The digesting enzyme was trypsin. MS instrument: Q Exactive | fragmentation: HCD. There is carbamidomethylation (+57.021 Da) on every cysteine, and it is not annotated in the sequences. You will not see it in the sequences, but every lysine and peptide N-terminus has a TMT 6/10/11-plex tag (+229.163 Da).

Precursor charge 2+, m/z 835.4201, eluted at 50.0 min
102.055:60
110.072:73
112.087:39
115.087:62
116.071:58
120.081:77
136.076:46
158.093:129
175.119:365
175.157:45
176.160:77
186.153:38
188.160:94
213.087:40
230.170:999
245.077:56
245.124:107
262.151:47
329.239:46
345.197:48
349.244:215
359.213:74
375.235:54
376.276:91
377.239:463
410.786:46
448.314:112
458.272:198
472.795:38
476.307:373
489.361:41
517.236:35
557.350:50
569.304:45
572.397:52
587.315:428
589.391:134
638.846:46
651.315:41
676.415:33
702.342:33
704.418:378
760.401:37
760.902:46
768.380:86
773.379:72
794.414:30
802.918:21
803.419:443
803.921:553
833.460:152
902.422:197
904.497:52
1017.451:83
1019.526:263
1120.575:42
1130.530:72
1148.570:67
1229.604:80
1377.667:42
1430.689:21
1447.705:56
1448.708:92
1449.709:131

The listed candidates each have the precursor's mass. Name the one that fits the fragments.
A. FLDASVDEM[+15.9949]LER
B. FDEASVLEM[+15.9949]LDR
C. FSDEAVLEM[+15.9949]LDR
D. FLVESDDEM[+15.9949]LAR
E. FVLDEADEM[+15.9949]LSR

Option: E; peptide: FVLDEADEM[+15.9949]LSR.

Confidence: 0.99
Fragment assignments:
m/z 102.055: imm(E)
m/z 112.087: imm(R-NH3)
m/z 120.081: imm(F)
m/z 158.093: y1-NH3
m/z 175.119: y1
m/z 230.170: cleaved tag
m/z 245.124: y2-NH3
m/z 262.151: y2
m/z 349.244: a1
m/z 375.235: y3
m/z 377.239: b1
m/z 448.314: a2
m/z 458.272: y4-CH4SO
m/z 476.307: b2
m/z 587.315: y5-CH4SO
m/z 589.391: b3
m/z 651.315: y5
m/z 702.342: y6-CH4SO
m/z 704.418: b4
m/z 773.379: y7-CH4SO
m/z 803.419: precursor-CH4SO++
m/z 803.921: precursor-CH4SO++ M+1
m/z 833.460: b5
m/z 902.422: y8-CH4SO
m/z 904.497: b6
m/z 1017.451: y9-CH4SO
m/z 1019.526: b7
m/z 1120.575: a8
m/z 1130.530: y10-CH4SO
m/z 1148.570: b8
m/z 1229.604: y11-CH4SO